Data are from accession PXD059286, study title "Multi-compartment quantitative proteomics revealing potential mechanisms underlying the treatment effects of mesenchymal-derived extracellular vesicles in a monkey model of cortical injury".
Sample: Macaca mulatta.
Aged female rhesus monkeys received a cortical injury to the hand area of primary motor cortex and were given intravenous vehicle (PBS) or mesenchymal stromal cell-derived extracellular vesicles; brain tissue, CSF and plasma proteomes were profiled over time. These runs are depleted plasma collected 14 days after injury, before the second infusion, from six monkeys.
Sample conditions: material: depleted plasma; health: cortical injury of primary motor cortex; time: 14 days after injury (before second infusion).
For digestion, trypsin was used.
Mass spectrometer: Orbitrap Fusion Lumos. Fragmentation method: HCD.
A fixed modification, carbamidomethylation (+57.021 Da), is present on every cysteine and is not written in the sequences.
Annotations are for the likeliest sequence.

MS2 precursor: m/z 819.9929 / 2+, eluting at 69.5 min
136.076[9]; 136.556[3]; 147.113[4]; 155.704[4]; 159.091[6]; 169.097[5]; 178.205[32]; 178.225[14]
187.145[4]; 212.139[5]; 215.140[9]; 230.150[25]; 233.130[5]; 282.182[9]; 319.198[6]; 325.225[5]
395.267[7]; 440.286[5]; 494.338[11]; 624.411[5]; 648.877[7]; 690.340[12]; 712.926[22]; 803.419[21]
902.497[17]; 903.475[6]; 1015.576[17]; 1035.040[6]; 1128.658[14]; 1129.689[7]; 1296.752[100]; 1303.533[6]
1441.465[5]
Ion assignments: 147.113 -> y_1; 169.097 -> int(PA); 187.145 -> a_2; 212.139 -> int(TK-18); 215.140 -> b_2; 230.150 -> int(TK); 282.182 -> int(PAL); 319.198 -> y_3; 325.225 -> b_3-18; 395.267 -> int(PALL); 440.286 -> b_4; 624.411 -> b_6; 648.877 -> y_12^2+; 690.340 -> y_6; 712.926 -> y_13^2+; 803.419 -> y_7; 902.497 -> y_8; 1015.576 -> y_9; 1128.658 -> y_10; 1296.752 -> y_12
Potential peptides:
  ITKPALLVLNQETAK (secure, 99%)
Mods: none
Elemental formula: C74H131N19O22
Bond coverage: 10 of 14
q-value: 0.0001